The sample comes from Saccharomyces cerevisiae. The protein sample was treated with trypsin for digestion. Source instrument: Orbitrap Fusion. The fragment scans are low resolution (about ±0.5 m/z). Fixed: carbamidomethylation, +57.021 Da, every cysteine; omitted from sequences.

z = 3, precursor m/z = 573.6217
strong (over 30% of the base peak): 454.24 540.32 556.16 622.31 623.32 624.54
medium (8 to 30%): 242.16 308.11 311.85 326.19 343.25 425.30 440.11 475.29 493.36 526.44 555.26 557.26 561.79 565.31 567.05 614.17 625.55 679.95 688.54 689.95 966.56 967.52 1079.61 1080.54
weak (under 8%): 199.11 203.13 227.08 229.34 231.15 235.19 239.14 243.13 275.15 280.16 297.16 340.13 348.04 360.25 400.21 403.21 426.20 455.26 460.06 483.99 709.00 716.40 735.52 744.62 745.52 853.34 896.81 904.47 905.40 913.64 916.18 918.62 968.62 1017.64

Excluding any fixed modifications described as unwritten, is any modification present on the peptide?
Yes, formylation on S11.

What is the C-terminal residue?
It is arginine (R).

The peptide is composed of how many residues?
Residue count: 14.

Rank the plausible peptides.
ETLQDFHLIFS[+27.9949]NAR
Confidence in the match: strong, 90%
Close rivals: nothing close

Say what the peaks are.
a2 203.13, b2 231.15, y5^2 311.85, b3-H2O 326.19, y3-NH3 343.25, y3 360.25, b4-H2O 454.24, y4 475.29, b9-H2O^2 540.32, y9^2 567.05, y5 622.31, y5 iso1 623.32, y10^2 624.54, y11^2 688.54, b6-H2O 716.40, y6 735.52, b7-H2O 853.34, b8-H2O 966.56, b8-H2O iso1 967.52, b9-H2O 1079.61, b9-H2O iso1 1080.54

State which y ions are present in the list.
y3, y4, y5, y6, y9, y10 and y11.

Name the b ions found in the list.
b2.

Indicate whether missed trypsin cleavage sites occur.
There are none.